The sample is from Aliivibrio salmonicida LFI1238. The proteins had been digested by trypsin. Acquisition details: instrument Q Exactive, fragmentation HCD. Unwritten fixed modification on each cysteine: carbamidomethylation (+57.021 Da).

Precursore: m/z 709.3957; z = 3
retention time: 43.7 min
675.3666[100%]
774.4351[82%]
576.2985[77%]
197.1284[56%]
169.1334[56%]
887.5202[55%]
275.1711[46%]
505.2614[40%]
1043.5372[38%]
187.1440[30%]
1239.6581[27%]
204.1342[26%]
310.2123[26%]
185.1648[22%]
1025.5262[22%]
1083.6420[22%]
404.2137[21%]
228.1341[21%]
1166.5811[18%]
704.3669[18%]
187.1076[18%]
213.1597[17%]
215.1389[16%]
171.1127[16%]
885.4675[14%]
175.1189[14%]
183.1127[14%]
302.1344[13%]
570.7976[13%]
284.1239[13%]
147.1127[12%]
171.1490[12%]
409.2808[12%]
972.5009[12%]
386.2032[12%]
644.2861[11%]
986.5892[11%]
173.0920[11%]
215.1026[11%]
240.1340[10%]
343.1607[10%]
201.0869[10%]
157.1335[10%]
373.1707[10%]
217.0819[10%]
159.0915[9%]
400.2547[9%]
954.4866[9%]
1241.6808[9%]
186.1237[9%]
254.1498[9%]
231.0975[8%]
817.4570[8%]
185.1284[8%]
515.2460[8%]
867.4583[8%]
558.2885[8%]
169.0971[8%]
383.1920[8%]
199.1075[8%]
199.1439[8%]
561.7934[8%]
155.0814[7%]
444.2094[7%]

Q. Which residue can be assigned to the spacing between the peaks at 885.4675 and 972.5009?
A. A residue mass of 87.0320, that of serine (S), matches the observed gap of 87.0334.

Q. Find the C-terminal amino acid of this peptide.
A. K = lysine.

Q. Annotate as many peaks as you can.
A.
* 147.1127 = y1
* 204.1342 = y2
* 275.1711 = y3
* 404.2137 = y4
* 505.2614 = y5
* 576.2985 = y6
* 675.3666 = y7
* 774.4351 = y8
* 887.5202 = y9
* 986.5892 = y10
* 1083.6420 = y11
* 228.1341 = b3
* 343.1607 = b4
* 444.2094 = b5
* 515.2460 = b6
* 644.2861 = b7
* 885.4675 = b9
* 972.5009 = b10
* 1043.5372 = b11
* 570.7976 = b12^2
* 1239.6581 = b13
* 186.1237 = y2-18
* 187.1076 = y2-17
* 386.2032 = y4-18
* 558.2885 = y6-18
* 867.4583 = b9-18
* 954.4866 = b10-18
* 1025.5262 = b11-18
* 561.7934 = b12-18^2
* 155.0814 = TA-18 internal
* 169.0971 = AP internal
* 169.1334 = PV-28 internal
* 171.1127 = AV internal
* 171.1490 = VV-28 internal
* 173.0920 = TA internal
* 185.1648 = VI-28 internal
* 197.1284 = PV internal
* 199.1439 = VV internal
* 201.0869 = AE internal
* 213.1597 = VI internal
* 215.1026 = VD internal
* 217.0819 = DT internal
* 231.0975 = TE internal
* 284.1239 = TAE-18 internal
* 302.1344 = TAE internal
* 310.2123 = PVI internal
* 373.1707 = ATEA internal
* 400.2547 = KLSA internal
* 409.2808 = PVIV internal

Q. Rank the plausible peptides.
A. GAVDTAEKLSAPVIVVATEAGK
Assignment confidence: very high

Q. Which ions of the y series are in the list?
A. y1, y2, y3, y4, y5, y6, y7, y8, y9, y10 and y11.